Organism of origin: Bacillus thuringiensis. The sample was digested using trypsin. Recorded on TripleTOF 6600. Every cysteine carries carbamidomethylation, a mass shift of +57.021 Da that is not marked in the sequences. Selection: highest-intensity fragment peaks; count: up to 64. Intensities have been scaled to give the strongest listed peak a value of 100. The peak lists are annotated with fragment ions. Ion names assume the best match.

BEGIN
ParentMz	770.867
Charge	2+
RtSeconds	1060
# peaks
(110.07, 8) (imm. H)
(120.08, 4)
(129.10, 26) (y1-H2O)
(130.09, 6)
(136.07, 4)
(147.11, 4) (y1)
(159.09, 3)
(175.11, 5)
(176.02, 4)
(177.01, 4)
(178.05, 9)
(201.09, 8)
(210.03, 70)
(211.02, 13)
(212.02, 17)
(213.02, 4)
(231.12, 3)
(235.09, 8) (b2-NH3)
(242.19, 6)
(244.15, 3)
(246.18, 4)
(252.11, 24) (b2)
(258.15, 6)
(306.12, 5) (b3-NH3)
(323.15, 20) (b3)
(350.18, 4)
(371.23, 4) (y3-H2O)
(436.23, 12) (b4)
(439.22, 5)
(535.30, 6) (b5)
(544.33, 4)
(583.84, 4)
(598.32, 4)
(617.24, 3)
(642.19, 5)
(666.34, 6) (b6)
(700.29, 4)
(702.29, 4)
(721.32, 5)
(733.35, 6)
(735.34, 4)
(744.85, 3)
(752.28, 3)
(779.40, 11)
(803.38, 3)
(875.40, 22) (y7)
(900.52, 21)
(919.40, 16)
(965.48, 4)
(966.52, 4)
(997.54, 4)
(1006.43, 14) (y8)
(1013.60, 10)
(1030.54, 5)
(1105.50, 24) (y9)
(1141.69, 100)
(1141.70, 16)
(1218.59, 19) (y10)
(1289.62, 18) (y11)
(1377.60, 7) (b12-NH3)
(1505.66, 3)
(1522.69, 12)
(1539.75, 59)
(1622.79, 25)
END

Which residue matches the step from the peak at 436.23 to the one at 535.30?
Observed 99.07, residue mass 99.07, matched to valine (V).

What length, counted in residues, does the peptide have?
A total of 13 residues.

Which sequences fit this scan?
1) NHAIVMPDCNLEK	99%

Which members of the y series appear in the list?
y1, y7, y8, y9, y10 and y11.

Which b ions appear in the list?
b2, b3, b4, b5 and b6.

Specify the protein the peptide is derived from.
Malonate-semialdehyde dehydrogenase 1 (iolA1, Q6HJ19), residues 257 to 269.

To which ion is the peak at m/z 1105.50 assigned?
The ion y9 accounts for m/z 1105.50: the last 9 residues (VMPDCNLEK), charge 1+.